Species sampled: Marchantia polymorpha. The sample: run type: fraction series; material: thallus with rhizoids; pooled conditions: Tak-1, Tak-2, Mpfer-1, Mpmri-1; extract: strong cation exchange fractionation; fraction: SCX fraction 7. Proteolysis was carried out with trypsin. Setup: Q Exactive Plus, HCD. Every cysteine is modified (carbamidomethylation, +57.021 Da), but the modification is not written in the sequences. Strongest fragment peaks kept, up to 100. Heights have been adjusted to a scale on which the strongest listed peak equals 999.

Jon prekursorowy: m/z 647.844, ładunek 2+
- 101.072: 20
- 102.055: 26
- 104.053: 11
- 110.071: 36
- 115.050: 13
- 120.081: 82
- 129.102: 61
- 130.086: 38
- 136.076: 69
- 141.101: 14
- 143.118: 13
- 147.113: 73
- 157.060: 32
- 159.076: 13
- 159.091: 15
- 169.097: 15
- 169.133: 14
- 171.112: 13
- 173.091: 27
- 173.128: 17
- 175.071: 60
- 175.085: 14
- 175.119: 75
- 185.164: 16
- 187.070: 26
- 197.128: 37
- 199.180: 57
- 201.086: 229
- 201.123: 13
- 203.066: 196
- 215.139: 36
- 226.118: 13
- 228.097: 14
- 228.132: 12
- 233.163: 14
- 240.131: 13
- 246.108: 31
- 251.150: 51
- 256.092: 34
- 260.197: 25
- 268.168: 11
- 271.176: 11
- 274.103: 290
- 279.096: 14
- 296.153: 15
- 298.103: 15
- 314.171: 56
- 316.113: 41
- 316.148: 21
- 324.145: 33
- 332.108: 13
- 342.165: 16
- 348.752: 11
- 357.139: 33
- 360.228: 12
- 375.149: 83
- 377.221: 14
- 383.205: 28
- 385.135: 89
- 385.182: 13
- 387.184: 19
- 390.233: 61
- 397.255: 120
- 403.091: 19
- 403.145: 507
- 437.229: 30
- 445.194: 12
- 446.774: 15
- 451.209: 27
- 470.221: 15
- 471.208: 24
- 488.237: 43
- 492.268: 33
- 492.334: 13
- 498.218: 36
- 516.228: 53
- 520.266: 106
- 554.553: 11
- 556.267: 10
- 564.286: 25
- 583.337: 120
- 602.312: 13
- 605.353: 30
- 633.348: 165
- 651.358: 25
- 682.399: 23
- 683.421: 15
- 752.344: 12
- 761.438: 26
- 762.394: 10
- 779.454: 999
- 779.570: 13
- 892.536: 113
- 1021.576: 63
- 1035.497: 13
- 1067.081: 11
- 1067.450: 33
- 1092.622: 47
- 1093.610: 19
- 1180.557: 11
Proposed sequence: SDAEIPVWHLK 0.99
Modifications: none
Molecular formula: C60H91N15O17
Calculated mass: 1293.6717 Da
Explained intensity: 78%
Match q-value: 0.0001
Peaks accounted for: 779.45 = y6; 403.15 = b4; 274.10 = b3; 201.09 = int(AE); 203.07 = b2; 633.35 = int(PVWHL); 583.34 = y4; 397.26 = y3; 892.54 = y7; 520.27 = int(PVWH); 385.14 = b4-H2O; 375.15 = a4; 147.11 = y1; 1021.58 = y8; 390.23 = y6^2; 129.10 = y1-H2O; 175.07 = a2; 314.17 = int(AEI); 516.23 = b5; 251.15 = int(HL); 1092.62 = y9; 488.24 = a5; 316.11 = int(DAE); 130.09 = y1-NH3; 197.13 = int(PV); 110.07 = imm H; 498.22 = b5-H2O; 256.09 = b3-H2O; 324.15 = int(WH); 246.11 = a3; 437.23 = int(WHL); 383.21 = int(PVW); 173.09 = int(AE-CO); 102.06 = imm E; 187.07 = int(DA); 260.20 = y2; 682.40 = y5; 298.10 = int(DAE-H2O); 296.15 = int(WH-CO); 159.09 = imm W; 446.77 = y7^2; 169.13 = int(PV-CO); 159.08 = int(DA-CO); 1035.50 = b9